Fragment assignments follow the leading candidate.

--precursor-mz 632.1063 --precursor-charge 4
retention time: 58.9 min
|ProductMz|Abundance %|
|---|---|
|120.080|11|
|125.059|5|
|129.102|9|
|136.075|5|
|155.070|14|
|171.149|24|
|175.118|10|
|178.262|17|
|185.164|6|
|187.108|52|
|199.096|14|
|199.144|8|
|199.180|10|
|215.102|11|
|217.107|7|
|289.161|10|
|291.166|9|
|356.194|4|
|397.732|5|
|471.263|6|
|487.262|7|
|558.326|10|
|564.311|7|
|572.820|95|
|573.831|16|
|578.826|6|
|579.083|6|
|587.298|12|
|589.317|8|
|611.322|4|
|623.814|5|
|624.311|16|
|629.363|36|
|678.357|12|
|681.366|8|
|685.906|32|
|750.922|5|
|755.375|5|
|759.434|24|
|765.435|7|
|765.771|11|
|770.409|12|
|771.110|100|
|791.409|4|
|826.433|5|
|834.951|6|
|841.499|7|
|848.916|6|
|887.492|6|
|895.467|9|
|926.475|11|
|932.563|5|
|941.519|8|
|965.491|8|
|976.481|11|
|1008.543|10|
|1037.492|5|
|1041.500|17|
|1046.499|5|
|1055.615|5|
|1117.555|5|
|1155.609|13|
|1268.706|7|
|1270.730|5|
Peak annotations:
- 120.080: imm. F
- 175.118: y1
- 187.108: a2
- 215.102: b2
- 487.262: y4
- 564.311: b5-17
- 572.820: y10^2+
- 624.311: y5
- 629.363: y11^2+
- 681.366: internal PIRQGE
- 685.906: y12^2+
- 750.922: y13-17^2+
- 759.434: y13^2+
- 771.110: y20^3+
- 895.467: b8
- 1008.543: b9
- 1155.609: b10
- 1268.706: b11
Sequence: DVPIRQGEIFLLPARVPHSPQR (prob. 90%)
Matched intensity: 54% | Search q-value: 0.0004 | Source protein: 3-hydroxyanthranilate 3,4-dioxygenase (Haao, Q78JT3) | Protein positions: 74-95 | Measured neutral mass: 2524.396 Da | Residues whose order the peaks leave open: D1-V2, P3-E8, P13-P17, S19-Q21

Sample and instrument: The sample was sourced from Mus musculus. Sample conditions: material: liver; time: adult; extract: 80S ribosome (monosome) proteins. Digestion was done with trypsin. MS/MS on Orbitrap Fusion Lumos, fragmentation by HCD.